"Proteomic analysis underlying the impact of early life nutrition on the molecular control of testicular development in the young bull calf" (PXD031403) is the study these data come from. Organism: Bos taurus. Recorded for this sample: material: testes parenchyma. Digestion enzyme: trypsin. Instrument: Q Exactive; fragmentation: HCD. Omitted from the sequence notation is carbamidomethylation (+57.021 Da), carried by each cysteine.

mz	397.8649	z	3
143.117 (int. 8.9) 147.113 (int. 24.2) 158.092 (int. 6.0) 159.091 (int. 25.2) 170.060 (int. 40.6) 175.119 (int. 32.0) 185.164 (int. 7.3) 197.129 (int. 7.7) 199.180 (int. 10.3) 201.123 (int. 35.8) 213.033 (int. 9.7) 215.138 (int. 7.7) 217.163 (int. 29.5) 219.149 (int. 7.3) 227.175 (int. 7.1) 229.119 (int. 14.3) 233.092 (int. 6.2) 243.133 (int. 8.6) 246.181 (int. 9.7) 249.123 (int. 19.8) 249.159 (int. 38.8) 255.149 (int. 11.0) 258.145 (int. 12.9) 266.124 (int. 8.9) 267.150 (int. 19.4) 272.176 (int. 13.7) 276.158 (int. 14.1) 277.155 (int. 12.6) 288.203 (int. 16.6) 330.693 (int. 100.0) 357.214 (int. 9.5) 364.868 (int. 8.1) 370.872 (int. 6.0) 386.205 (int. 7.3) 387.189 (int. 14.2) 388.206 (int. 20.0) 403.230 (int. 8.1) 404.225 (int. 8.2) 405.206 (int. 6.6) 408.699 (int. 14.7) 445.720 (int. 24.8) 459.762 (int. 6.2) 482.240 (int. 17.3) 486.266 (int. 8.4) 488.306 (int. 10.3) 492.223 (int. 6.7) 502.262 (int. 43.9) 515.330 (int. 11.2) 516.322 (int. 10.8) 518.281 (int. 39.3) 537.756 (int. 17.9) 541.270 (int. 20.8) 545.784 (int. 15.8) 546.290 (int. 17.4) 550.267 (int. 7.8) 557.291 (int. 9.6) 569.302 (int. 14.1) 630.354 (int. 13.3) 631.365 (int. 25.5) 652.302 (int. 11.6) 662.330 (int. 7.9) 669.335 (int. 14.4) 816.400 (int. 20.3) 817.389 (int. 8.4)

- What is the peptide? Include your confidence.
  VEFFQHQEK
Est. probability: 99%

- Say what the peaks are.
  y1 (147.113) | a2 (201.123) | b2 (229.119) | y2-H2O (258.145) | y2 (276.158) | y3-H2O (386.205) | y3-NH3 (387.189) | y6(2+) (408.699) | y7(2+) (482.240) | y8-H2O(2+) (537.756) | y4 (541.270) | y5-NH3 (652.302) | y5 (669.335) | y6 (816.400)

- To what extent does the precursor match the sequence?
  The theoretical value, m/z 397.8646, yields a relative error of +0.7 ppm.

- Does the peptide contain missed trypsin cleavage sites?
  No missed cleavages.

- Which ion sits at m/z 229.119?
  Ion b2 is the peak at m/z 229.119: the first 2 residues (VE), charge 1+.

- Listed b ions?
  b2.